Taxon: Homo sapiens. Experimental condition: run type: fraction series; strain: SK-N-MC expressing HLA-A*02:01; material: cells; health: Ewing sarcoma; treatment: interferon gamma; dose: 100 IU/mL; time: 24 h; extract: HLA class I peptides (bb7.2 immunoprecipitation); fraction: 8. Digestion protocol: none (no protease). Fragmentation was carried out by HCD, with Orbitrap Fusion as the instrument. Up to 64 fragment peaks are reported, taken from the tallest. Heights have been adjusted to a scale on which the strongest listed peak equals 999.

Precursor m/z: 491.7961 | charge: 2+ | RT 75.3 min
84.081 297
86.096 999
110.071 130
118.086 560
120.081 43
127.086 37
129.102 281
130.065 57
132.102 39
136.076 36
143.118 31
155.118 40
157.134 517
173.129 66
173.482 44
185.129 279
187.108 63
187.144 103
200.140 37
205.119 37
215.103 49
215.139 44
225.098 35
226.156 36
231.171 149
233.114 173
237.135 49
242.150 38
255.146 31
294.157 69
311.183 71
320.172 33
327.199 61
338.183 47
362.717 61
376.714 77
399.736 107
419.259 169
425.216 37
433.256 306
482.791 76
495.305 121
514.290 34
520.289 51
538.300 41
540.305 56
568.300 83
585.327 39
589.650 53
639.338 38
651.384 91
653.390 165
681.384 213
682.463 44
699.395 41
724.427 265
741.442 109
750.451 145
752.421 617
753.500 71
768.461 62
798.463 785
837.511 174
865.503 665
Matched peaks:
m/z 118.086: y(1) +V
m/z 231.171: y(2) +L
m/z 741.442: y(6)
m/z 798.463: y(7) +G
m/z 399.736: y(7)²⁺
m/z 185.129: b(2) +AL
m/z 242.150: b(3) +G
m/z 495.305: b(5) +PR
m/z 681.384: b(6) +W
m/z 752.421: b(7) +A
m/z 376.714: b(7)²⁺
m/z 865.503: b(8) +L
m/z 433.256: b(8)²⁺
m/z 157.134: a(2)
m/z 653.390: a(6)
m/z 724.427: a(7)
m/z 837.511: a(8)
m/z 482.791: prec-H2O²⁺
m/z 311.183: GPR internal
m/z 86.096: immonium L/I
Best candidate: ALGPRWALV
Reliability: secure
Formula: C47H75N13O10
Calculated monoisotopic mass: 981.5760 Da
Error: +1.7 ppm
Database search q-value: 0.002
Source protein: Probable palmitoyltransferase ZDHHC24 (ZDHHC24, Q6UX98)
Position in protein: 248-256
Protein's organism: Homo sapiens
Precursor neutral mass: 981.578 Da
Residues whose order the peaks leave open: A1-L2, P4-R5
Likely co-fragmented peptide: SLHSLLVDV, charge 2, m/z 491.78; its peaks: y(2) 233.114, b(3) 338.183, b(4) 425.216, b(5) 538.300, b(6) 651.384, b(7) 750.451